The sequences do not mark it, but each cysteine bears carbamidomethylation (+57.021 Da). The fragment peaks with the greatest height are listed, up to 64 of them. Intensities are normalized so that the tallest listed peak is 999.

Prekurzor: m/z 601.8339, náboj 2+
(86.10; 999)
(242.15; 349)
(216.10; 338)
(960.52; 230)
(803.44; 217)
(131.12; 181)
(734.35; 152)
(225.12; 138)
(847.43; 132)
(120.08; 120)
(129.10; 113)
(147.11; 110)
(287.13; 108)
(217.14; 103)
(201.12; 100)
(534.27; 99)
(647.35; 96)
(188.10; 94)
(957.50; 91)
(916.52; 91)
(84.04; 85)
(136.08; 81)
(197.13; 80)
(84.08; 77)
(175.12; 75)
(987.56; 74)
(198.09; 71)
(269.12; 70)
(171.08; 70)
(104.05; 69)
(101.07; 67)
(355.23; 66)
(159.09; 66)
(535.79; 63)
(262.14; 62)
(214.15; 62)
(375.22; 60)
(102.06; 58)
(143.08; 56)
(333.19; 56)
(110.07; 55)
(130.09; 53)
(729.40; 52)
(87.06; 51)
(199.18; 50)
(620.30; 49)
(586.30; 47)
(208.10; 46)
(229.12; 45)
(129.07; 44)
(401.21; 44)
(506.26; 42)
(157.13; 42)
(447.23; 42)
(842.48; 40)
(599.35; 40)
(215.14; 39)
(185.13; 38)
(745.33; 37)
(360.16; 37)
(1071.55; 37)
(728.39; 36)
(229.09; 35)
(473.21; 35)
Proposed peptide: NTALGVISNWK
Certainty: highly likely, 90%
Modifications: none
Molecular formula: C54H87N15O16
Theoretical neutral mass: 1201.6455 Da
Share of listed intensity explained: 49%
Backbone bonds with an ion: 8 of 10
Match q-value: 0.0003
From protein: Nitric oxide synthase 1 (Nos1, Q9Z0J4)
Protein positions: 1070-1080
Measured neutral mass: 1201.653 Da
Order taken from the database: N1-T2, G5-V6
Assignments: 147.11 [y1], 333.19 [y2], 447.23 [y3], 534.27 [y4], 647.35 [y5], 803.44 [y7], 916.52 [y8], 987.56 [y9], 216.10 [b2], 287.13 [b3], 129.10 [y1-H2O], 130.09 [y1-NH3], 729.40 [y6-NH3], 198.09 [b2-H2O], 269.12 [b3-H2O], 87.06 [a1], 188.10 [a2], 157.13 [int. AL-CO], 185.13 [int. AL], 201.12 [int. IS], 84.08 [imm. K-NH3], 86.10 [imm. L/I], 159.09 [imm. W]
Another precursor seems to contribute: IQLINNMLDK (2+, m/z 601.33): 242.15 [b2], 262.14 [y2], 355.23 [b3], 375.22 [y3], 506.26 [y4], 620.30 [y5], 734.35 [y6], 847.43 [y7], 960.52 [y8]

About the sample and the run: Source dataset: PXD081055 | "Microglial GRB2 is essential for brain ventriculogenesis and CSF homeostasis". Biological source: Mus musculus. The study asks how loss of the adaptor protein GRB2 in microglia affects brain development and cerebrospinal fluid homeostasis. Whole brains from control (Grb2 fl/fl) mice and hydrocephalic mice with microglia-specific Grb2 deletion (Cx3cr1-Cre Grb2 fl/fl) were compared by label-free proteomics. The sample: material: whole brain; genotype: wild type (Grb2 fl/fl control). Digestion protease: trypsin. Mass spectrometer Q Exactive Plus, fragmentation HCD.